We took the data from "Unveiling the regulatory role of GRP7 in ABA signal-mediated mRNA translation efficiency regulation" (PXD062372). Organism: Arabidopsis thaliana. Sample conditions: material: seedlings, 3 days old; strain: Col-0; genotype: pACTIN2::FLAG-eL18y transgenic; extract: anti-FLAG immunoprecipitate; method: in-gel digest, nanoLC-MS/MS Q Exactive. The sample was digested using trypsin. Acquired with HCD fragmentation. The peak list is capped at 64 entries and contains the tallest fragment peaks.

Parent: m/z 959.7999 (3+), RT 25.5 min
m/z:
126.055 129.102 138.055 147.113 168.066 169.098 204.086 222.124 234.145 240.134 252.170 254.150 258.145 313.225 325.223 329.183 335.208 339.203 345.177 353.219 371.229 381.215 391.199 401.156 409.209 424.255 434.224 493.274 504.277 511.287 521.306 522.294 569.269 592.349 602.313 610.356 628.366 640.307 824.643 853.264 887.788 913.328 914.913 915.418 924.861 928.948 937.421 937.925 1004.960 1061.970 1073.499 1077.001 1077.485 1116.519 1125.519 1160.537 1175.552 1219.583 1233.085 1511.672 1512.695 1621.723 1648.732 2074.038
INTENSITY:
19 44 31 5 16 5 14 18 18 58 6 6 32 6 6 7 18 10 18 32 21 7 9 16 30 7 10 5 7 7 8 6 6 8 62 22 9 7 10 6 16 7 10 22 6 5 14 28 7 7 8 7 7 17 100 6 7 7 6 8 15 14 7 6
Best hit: no reliable match